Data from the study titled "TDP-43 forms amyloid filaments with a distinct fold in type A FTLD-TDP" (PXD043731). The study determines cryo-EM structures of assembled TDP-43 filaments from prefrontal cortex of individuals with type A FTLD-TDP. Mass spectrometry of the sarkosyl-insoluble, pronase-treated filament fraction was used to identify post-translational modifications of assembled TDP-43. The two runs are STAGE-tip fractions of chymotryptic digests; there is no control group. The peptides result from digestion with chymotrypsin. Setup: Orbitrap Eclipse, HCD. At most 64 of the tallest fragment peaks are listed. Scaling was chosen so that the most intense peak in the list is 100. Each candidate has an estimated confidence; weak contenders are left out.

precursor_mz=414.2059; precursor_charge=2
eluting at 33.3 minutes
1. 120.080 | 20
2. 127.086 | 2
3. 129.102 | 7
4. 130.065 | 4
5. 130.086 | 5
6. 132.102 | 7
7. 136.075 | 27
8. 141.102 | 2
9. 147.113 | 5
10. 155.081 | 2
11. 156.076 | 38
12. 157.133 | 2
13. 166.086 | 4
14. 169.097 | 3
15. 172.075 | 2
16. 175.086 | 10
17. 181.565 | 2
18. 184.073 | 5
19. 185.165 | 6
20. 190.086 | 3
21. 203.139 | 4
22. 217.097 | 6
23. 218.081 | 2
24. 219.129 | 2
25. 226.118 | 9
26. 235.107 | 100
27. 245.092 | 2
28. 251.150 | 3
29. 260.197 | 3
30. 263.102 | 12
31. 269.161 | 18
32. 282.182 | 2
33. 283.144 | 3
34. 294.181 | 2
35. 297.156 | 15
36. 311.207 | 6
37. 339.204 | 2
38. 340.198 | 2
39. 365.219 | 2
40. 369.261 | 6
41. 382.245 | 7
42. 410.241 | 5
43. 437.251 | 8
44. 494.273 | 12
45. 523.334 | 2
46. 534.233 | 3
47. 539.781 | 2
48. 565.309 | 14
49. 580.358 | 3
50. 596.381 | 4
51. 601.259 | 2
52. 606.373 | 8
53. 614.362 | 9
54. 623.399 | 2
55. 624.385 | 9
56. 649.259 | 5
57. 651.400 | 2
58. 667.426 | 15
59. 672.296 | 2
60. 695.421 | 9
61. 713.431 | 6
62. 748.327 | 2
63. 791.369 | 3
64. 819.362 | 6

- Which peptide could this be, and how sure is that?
  1) DFAGPAIH (confidence 0.99)

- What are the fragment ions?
  120.080	F immonium
127.086	internal GP-CO
141.102	internal PA-CO
155.081	internal GP
156.076	y1
169.097	internal PA
219.129	y4++
226.118	internal AGP
235.107	a2
245.092	b2-H2O
251.150	y2-H2O
263.102	b2
269.161	y2
282.182	internal PAI
297.156	internal AGPA
339.204	internal GPAI
340.198	y3
437.251	y4
494.273	y5
565.309	y6

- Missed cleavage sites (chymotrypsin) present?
  Missed sites: 1, after F2.

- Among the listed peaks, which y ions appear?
  y1, y2, y3, y4, y5 and y6.

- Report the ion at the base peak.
  mz=235.107; ion=a2; description=the first 2 residues (DF), charge 1+, minus CO

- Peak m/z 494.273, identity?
  The ion y5 accounts for m/z 494.273: the last 5 residues (GPAIH), charge 1+.